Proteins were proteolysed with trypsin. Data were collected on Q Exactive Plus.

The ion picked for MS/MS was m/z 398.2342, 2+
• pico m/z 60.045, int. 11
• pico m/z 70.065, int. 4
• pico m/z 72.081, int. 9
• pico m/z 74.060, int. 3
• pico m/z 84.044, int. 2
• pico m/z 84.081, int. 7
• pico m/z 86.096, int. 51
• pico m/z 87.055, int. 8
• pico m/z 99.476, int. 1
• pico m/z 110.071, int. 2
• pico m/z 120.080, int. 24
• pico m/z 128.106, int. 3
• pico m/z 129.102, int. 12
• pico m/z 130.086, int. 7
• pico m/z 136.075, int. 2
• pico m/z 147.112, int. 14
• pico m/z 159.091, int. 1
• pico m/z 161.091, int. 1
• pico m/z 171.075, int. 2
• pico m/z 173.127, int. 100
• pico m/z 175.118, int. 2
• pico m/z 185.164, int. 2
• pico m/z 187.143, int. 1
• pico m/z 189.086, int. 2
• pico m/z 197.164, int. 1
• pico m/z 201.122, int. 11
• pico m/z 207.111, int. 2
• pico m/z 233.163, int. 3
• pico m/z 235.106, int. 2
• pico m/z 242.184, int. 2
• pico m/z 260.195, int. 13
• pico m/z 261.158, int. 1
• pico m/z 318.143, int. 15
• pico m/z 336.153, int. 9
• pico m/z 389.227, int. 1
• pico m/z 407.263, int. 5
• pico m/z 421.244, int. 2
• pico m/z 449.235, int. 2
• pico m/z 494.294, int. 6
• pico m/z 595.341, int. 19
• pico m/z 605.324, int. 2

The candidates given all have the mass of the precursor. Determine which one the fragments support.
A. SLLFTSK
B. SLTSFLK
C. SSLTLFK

The answer is SLTSFLK, option B. Matched fragment ions of the b and y series: 3 for A, 6 for B and 2 for C.

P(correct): 0.99
What each peak is: 147.112 y1; 260.195 y2; 407.263 y3; 494.294 y4; 595.341 y5; 201.122 b2; 129.102 y1-H2O; 130.086 y1-NH3; 242.184 y2-H2O; 60.045 a1; 173.127 a2; 389.227 precursor-H2O²⁺; 161.091 internal TS-CO; 171.075 internal TS-H2O; 189.086 internal TS; 207.111 internal SF-CO; 233.163 internal FL-CO; 235.106 internal SF; 261.158 internal FL; 318.143 internal TSF-H2O; 336.153 internal TSF; 449.235 internal LTSF; 74.060 immonium T; 84.081 immonium K-NH3; 86.096 immonium L/I; 120.080 immonium F